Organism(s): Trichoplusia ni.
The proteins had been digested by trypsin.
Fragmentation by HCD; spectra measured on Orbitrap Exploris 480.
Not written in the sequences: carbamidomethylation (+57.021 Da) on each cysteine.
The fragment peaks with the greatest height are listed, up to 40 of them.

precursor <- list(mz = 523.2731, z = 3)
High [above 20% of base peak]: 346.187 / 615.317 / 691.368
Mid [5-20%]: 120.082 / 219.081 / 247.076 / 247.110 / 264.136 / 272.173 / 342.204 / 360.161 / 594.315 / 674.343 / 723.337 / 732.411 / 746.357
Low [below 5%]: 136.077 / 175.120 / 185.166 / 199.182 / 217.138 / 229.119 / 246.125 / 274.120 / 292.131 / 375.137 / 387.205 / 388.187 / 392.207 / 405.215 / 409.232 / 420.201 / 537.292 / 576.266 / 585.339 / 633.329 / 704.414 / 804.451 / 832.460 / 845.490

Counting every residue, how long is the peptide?
Residues: 13.

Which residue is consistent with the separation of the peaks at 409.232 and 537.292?
A gap of 128.060 fits glutamine (Q), residue mass 128.059.

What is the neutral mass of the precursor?
1566.797 Da; that is (m/z − 1.00728) times 3.

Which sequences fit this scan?
QYLLDMIPGQHPR
Posterior probability: 0.99

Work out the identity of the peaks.
691.368: y6; 346.187: y6²⁺; 615.317: b5-H2O; 594.315: y5; 272.173: y2; 746.357: b6-H2O; 342.204: internal-LLD; 674.343: y6-NH3; 360.161: internal-LDM; 247.076: internal-DM; 264.136: a2; 219.081: internal-DM-CO; 292.131: b2; 229.119: internal-LD; 420.201: internal-PGQH; 392.207: y3-NH3; 405.215: b3; 388.187: b3-NH3; 409.232: y3; 136.077: imm. Y; 633.329: b5; 804.451: y7; 274.120: b2-H2O; 175.120: y1; 537.292: y4; 387.205: b3-H2O

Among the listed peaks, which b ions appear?
b2, b3 and b5.

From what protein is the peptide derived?
Transcriptional repressor p66-alpha-like (LOC113506359, A0A7E5WXV9), residues 668 to 680 (not unique: other genes encoding it, 1).

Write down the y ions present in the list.
y1, y2, y3, y4, y5, y6 and y7.